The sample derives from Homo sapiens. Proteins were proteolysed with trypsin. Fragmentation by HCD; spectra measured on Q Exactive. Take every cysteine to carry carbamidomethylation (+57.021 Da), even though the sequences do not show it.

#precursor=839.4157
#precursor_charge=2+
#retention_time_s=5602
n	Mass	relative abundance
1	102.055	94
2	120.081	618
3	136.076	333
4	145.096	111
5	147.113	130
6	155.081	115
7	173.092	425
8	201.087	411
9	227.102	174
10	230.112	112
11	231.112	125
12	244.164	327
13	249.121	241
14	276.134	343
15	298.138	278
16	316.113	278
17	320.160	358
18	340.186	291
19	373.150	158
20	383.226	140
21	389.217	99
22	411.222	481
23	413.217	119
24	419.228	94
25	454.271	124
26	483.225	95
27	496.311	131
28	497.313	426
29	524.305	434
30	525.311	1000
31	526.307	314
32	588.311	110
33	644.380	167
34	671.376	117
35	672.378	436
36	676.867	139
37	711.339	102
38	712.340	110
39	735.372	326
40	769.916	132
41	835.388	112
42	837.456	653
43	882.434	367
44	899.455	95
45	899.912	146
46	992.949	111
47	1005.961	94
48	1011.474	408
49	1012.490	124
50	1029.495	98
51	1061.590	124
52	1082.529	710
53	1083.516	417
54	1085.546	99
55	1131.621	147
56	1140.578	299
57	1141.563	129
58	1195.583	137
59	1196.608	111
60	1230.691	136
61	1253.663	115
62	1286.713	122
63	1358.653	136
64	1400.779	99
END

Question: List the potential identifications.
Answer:
  TAFYLAEFFVNEAR	near certain

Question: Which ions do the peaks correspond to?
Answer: E immonium at 102.055 | F immonium at 120.081 | Y immonium at 136.076 | a2 at 145.096 | b2-H2O at 155.081 | b2 at 173.092 | b3 at 320.160 | b4 at 483.225 | y5 at 588.311 | y6 at 735.372 | y7 at 882.434 | y8 at 1011.474 | y9 at 1082.529 | y11 at 1358.653

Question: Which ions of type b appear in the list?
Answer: b2, b3 and b4.

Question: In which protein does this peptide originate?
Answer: Gamma-glutamyl hydrolase (GGH, Q92820), residues 267 to 280.